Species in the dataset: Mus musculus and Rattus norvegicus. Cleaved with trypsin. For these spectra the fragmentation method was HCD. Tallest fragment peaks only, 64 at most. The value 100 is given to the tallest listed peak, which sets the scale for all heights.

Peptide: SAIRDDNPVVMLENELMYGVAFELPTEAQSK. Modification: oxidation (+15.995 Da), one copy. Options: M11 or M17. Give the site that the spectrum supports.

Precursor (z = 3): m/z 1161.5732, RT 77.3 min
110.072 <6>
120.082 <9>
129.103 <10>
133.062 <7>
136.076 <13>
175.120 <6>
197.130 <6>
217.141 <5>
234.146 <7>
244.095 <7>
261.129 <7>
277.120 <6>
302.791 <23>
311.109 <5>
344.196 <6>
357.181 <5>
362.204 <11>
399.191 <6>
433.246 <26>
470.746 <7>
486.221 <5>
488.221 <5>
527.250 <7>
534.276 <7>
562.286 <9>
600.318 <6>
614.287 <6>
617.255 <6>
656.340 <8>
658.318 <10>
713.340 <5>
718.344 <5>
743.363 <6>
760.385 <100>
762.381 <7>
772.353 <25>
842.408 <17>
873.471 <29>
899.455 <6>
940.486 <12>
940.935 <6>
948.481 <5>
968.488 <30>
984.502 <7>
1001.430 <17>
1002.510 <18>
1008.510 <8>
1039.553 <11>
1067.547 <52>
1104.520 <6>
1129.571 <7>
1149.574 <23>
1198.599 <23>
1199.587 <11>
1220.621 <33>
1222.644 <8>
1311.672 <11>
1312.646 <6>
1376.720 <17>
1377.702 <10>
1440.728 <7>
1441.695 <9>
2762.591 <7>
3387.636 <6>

Answer: M17 (SAIRDDNPVVMLENELM(ox)YGVAFELPTEAQSK). The fragment evidence, b15^2 at 842.408, b11 at 1198.599 and b12 at 1311.672, agrees with M17 but not with M11.

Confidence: firm
Ions assigned: {"120.08": "immonium F", "129.10": "y1-H2O", "136.08": "immonium Y", "197.13": "int. PV", "234.15": "y2", "244.10": "int. EN", "261.13": "int. LM(ox)", "277.12": "int. FE", "311.11": "int. M(ox)Y", "344.20": "y3-H2O", "357.18": "int. LEN", "362.20": "y3", "399.19": "int. PTEA", "433.25": "y4", "486.22": "int. LENE", "488.22": "int. MLEN", "527.25": "int. PTEAQ", "534.28": "b10^2", "562.29": "y5", "656.34": "b12^2", "658.32": "b6", "743.36": "y7-NH3", "760.39": "y7", "772.35": "b7", "842.41": "b15^2", "873.47": "y8", "940.49": "a9", "968.49": "b9", "984.50": "y9-H2O", "1002.51": "y9", "1039.55": "a10", "1067.55": "b10", "1149.57": "y10", "1198.60": "b11", "1199.59": "y21-H2O^2", "1220.62": "y11", "1311.67": "b12", "1376.72": "y13", "1440.73": "b13"}